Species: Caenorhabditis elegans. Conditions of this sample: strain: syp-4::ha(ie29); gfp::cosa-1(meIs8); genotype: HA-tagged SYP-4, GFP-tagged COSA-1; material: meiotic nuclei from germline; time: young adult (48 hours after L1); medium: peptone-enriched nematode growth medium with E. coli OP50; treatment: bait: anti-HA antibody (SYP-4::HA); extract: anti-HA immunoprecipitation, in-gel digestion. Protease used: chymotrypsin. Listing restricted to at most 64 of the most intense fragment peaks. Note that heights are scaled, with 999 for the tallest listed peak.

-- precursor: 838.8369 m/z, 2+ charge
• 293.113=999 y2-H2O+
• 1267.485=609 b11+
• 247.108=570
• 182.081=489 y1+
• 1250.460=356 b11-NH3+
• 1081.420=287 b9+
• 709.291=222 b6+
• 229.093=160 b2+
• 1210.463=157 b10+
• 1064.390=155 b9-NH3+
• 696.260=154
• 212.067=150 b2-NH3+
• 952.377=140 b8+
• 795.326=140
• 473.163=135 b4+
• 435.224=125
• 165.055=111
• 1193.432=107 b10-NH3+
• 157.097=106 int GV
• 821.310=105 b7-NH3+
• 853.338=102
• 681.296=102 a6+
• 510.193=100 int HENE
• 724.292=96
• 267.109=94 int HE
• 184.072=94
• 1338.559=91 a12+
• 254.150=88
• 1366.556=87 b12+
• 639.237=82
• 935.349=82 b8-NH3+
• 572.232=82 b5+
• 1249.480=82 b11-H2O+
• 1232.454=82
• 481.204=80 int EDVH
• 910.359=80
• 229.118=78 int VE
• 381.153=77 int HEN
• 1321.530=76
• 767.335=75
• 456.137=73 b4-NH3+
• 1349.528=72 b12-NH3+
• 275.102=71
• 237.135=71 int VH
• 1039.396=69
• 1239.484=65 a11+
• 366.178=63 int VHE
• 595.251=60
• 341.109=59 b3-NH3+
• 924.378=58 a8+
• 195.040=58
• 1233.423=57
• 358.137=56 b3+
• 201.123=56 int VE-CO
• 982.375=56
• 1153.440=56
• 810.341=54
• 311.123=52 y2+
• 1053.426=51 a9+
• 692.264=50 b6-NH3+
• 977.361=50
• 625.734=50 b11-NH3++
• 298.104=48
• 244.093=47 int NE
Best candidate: NNEDVHENEEGVEY
Certainty: 0.99
Modified residues: none
Intensity explained: 71%
Cleavages seen: 11 of 13
Protein's organism: Caenorhabditis elegans